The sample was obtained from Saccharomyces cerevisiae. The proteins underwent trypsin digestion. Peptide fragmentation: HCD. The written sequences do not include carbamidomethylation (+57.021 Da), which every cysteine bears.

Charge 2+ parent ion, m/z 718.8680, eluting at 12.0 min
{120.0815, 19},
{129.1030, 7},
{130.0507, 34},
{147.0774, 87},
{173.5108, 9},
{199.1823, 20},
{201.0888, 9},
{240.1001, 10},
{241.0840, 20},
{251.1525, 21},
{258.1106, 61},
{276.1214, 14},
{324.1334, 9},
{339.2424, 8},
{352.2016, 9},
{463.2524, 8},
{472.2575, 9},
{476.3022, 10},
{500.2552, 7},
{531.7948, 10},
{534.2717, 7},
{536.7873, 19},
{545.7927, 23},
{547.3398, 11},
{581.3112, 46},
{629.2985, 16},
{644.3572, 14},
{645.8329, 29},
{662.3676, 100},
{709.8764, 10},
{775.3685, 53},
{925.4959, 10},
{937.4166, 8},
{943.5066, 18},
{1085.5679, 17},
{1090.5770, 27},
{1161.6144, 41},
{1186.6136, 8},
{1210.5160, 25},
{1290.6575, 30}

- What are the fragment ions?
  - b6, 662.3676
- y1, 147.0774
- y2-H2O, 258.1106
- y7, 775.3685
- b11^2, 581.3112
- b11, 1161.6144
- y1-NH3, 130.0507
- b12, 1290.6575
- b12^2, 645.8329
- b10, 1090.5770
- b10^2, 545.7927
- int. IH, 251.1525
- immonium F, 120.0815
- b10-H2O^2, 536.7873
- b9, 943.5066
- int. PPSFAE, 629.2985
- y2, 276.1214
- b6-H2O, 644.3572
- b5, 547.3398
- b9-H2O, 925.4959
- b4, 476.3022
- b9^2, 472.2575
- int. HAD, 324.1334
- int. AE, 201.0888
- b3, 339.2424
- b9-H2O^2, 463.2524
- int. PPSFA, 500.2552
- int. PIHAD, 534.2717

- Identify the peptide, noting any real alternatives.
  KPIHADPPSFAEQ 0.99

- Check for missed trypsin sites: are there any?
  No site was missed.

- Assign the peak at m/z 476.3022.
  For m/z 476.3022, the assignment is b4: the first 4 residues (KPIH), charge 1+.